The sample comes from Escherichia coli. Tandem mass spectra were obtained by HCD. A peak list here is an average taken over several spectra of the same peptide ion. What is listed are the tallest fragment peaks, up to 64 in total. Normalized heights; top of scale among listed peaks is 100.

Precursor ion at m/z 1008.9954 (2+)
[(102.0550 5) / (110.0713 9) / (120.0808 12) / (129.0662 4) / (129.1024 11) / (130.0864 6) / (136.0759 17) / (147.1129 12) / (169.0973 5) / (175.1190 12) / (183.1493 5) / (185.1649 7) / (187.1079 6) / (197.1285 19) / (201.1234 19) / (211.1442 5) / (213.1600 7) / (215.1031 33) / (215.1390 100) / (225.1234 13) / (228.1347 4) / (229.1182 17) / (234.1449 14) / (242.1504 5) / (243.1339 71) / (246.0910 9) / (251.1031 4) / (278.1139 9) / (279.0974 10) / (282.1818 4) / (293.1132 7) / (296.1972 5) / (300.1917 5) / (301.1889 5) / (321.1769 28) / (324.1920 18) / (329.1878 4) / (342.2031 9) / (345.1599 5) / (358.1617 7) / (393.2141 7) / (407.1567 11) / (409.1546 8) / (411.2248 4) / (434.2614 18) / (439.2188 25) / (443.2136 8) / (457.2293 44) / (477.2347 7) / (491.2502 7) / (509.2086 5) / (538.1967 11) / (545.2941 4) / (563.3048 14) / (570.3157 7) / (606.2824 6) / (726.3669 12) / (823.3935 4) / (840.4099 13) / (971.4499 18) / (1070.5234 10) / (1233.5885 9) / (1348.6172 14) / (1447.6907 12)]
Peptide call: EIVDIVDYVMNYEISSK
Conf.: 0.99
PTMs: none
Chemical formula: C90H141N19O31S
Bond coverage: 15 of 16
From protein: 2-methylcitrate dehydratase (prpD, P77243)
Assigned peaks: 147.1129 [y1] | 234.1449 [y2] | 321.1769 [y3] | 434.2614 [y4] | 563.3048 [y5] | 726.3669 [y6] | 840.4099 [y7] | 971.4499 [y8] | 1070.5234 [y9] | 1233.5885 [y10] | 1348.6172 [y11] | 1447.6907 [y12] | 243.1339 [b2] | 342.2031 [b3] | 457.2293 [b4] | 570.3157 [b5] | 129.1024 [y1-H2O] | 130.0864 [y1-NH3] | 545.2941 [y5-H2O] | 225.1234 [b2-H2O] | 324.1920 [b3-H2O] | 439.2188 [b4-H2O] | 102.0550 [a1] | 215.1390 [a2] | 185.1649 [int. IV-CO] | 187.1079 [int. VD-CO] | 201.1234 [int. IS] | 213.1600 [int. IV] | 215.1031 [int. VD] | 229.1182 [int. DI] | 246.0910 [int. MN] | 251.1031 [int. DY-CO] | 278.1139 [int. NY] | 279.0974 [int. DY] | 293.1132 [int. YE] | 345.1599 [int. VMN] | 407.1567 [int. NYE] | 409.1546 [int. MNY] | 443.2136 [int. DIVD] | 477.2347 [int. VDYV] | 491.2502 [int. IVDY] | 509.2086 [int. DYVM] | 538.1967 [int. MNYE] | 136.0759 [Y immonium]